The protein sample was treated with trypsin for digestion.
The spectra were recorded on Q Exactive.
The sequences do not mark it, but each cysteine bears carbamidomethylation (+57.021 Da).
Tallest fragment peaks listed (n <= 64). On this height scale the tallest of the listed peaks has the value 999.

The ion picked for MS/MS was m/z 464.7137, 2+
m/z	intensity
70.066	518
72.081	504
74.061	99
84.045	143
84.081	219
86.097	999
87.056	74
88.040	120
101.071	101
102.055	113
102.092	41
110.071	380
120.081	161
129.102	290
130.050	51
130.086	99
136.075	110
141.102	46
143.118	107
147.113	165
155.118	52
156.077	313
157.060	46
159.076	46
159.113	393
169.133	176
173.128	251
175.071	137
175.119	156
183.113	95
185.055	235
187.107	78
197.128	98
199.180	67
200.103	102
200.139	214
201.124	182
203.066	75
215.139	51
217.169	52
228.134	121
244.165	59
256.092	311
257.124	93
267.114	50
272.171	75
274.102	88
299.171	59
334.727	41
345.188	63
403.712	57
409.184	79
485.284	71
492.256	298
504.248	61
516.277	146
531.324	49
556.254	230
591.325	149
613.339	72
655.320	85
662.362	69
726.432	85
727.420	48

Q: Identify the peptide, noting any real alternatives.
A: {"DSAVFSM(ox)R": "99%"}

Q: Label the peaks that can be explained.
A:
- 175.12: y1 +R
- 409.18: y3 +SM(ox)
- 556.25: y4 +F
- 655.32: y5 +V
- 203.07: b2 +DS
- 274.10: b3 +A
- 345.19: y3-CH4SO
- 492.26: y4-CH4SO
- 591.33: y5-CH4SO
- 662.36: y6-CH4SO
- 185.06: b2-H2O
- 256.09: b3-H2O
- 88.04: a1
- 175.07: a2
- 72.08: imm. V
- 120.08: imm. F